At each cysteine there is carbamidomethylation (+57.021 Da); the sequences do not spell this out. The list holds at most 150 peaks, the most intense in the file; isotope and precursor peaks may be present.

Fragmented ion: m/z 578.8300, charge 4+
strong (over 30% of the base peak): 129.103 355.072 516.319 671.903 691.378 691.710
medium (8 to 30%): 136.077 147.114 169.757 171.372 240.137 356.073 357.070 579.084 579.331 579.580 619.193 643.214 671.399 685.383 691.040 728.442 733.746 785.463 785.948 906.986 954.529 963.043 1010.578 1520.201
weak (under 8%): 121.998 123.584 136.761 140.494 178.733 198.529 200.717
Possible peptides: {"LKEEDKDIITRENVLGALQK": 0.90}
Modified residues: none | Elemental formula: C100H174N28O34 | Mass error: +7.0 ppm | Explained intensity: 47% | Bond coverage: 7 of 19 | From protein: LisH domain-containing protein ARMC9 (ARMC9, Q7Z3E5) | Location: 422-441 | Organism: Homo sapiens | Observed mass: 2311.291 Da | Order not fixed by the main ion series: E3-K6, D7-I8, I9-L15, G16-A17, L18-Q19
Peak assignments: [(129.103, "y1-H2O"), (147.114, "y1"), (516.319, "y5"), (671.399, "y12++"), (691.040, "y18+++"), (691.378, "y18+++ 13C"), (691.710, "y18+++ 13C2"), (733.746, "y19+++"), (785.463, "y14++"), (954.529, "y9-NH3"), (963.043, "b17++"), (1010.578, "b18-H2O++")]

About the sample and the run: The biological source of the sample is Homo sapiens. Digest: trypsin. Ions fragmented via HCD.